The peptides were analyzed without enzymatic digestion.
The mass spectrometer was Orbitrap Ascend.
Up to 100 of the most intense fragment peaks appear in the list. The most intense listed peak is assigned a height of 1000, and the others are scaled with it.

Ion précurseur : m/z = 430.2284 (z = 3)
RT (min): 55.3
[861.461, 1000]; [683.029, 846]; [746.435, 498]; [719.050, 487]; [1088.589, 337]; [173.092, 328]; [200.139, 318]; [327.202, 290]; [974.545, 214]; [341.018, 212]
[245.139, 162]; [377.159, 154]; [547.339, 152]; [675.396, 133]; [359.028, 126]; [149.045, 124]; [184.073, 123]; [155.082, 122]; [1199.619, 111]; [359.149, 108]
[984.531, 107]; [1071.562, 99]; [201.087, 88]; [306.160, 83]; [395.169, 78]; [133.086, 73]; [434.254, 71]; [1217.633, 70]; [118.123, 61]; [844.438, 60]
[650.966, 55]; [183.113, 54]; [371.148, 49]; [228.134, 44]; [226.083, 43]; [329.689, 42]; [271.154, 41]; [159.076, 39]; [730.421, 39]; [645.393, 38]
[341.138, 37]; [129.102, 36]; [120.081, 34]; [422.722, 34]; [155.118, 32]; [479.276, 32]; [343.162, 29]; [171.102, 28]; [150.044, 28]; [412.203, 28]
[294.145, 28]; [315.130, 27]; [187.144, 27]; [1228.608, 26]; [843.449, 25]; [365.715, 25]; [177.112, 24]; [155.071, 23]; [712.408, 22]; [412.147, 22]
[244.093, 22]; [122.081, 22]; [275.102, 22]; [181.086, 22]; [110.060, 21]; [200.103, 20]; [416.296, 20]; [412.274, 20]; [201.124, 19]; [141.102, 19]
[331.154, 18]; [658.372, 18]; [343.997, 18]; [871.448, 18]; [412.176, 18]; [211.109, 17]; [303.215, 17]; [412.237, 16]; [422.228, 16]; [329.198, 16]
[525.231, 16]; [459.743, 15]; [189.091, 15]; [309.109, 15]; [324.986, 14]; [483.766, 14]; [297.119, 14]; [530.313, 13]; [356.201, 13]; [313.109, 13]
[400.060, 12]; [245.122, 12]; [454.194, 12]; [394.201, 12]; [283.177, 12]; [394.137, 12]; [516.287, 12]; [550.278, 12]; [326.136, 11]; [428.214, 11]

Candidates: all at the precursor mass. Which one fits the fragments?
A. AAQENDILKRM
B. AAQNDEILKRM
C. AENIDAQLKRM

Which one? C, AENIDAQLKRM. Compare the matched b and y ions: 4 for A, 4 for B and 12 for C.

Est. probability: 99%
Assignments: 306.160 is y2, 434.254 is y3, 547.339 is y4, 675.396 is y5, 746.435 is y6, 861.461 is y7, 974.545 is y8, 1088.589 is y9, 1217.633 is y10, 201.087 is b2, 315.130 is b3, 428.214 is b4, 530.313 is y4-NH3, 658.372 is y5-NH3, 329.689 is y5-NH3^2+, 843.449 is y7-H2O, 844.438 is y7-NH3, 422.228 is y7-H2O^2+, 422.722 is y7-NH3^2+, 1071.562 is y9-NH3, 1199.619 is y10-H2O, 297.119 is b3-H2O, 525.231 is b5-H2O, 173.092 is a2, 200.103 is internal AQ, 200.139 is internal NI-CO, 226.083 is internal EN-H2O, 228.134 is internal NI, 244.093 is internal EN, 343.162 is internal NID